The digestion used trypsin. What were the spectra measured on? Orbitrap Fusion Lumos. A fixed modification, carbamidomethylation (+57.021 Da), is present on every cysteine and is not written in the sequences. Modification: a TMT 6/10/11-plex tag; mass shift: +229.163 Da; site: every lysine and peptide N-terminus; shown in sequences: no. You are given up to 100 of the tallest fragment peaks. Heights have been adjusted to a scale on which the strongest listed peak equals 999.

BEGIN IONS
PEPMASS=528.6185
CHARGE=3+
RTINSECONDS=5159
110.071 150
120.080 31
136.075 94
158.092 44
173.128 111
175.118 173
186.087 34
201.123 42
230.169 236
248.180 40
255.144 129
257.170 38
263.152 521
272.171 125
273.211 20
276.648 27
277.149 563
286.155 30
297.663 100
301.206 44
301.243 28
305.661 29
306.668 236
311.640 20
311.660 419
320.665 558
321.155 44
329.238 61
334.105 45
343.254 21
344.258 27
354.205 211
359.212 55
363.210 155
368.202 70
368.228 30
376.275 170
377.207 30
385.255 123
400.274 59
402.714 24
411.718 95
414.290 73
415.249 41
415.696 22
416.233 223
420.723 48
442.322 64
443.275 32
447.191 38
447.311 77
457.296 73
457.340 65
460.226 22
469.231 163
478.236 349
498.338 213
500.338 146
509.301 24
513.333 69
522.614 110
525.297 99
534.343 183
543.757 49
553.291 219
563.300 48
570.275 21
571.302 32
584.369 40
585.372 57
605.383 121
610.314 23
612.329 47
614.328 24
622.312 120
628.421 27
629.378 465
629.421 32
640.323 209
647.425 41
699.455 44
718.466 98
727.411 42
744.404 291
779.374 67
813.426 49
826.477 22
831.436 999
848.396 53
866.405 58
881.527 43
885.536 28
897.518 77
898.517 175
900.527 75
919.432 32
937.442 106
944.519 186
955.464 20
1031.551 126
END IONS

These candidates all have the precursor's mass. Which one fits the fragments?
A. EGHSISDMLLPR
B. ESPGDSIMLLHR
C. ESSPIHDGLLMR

Candidate A, EGHSISDMLLPR.

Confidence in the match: 0.99
Fragment assignments: immonium H at 110.071 | y1-NH3 at 158.092 | int SI-CO at 173.128 | y1 at 175.118 | int SI at 201.123 | whole tag at 230.169 | y2-NH3 at 255.144 | y2 at 272.171 | b3²⁺ at 277.149 | b4-H2O²⁺ at 311.660 | b4²⁺ at 320.665 | int SDM at 334.105 | b1 at 359.212 | b5-H2O²⁺ at 368.202 | y3-NH3 at 368.228 | b5²⁺ at 377.207 | y3 at 385.255 | b6-H2O²⁺ at 411.718 | b2 at 416.233 | b6²⁺ at 420.723 | int ISDM at 447.191 | b7-H2O²⁺ at 469.231 | b7²⁺ at 478.236 | y4 at 498.338 | parent-H2O³⁺ at 522.614 | a3 at 525.297 | b8²⁺ at 543.757 | b3 at 553.291 | a4 at 612.329 | b4-H2O at 622.312 | y5 at 629.378 | b4 at 640.323 | y6 at 744.404 | y7-H2O at 813.426 | y7 at 831.436 | y8 at 944.519 | b7 at 955.464 | y9 at 1031.551